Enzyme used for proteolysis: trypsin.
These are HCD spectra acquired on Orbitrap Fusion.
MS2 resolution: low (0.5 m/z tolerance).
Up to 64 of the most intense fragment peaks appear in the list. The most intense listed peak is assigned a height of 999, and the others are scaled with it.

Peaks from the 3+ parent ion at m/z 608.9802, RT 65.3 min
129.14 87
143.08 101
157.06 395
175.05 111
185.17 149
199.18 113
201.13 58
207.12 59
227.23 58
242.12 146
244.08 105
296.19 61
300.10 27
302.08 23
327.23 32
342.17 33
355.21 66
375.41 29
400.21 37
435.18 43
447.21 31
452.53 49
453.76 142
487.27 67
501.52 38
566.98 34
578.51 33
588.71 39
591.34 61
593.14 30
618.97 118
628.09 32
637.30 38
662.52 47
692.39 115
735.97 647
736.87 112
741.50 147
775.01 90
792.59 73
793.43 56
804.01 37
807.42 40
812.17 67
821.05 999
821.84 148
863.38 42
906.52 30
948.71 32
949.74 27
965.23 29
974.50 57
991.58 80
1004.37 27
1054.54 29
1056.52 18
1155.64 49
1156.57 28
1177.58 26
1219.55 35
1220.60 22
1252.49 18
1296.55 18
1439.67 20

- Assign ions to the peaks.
  175.05 y1
435.18 y3
591.34 y4
296.19 y4^2+
906.52 y7
453.76 y7^2+
618.97 y10^2+
692.39 y11^2+
735.97 y12^2+
792.59 y13^2+
821.05 y14^2+
185.17 b2
242.12 b3
355.21 b4
1219.55 y10-NH3
327.23 a4
157.06 a2 or y1-H2O
1220.60 y10-NH3 M+1

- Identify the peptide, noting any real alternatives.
  1. AIGISFSQDAEDRIFR [firm]

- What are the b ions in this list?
  b2, b3 and b4.

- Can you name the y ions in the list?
  y1, y3, y4, y7, y10, y11, y12, y13 and y14.

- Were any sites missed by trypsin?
  After R13; 1 in total.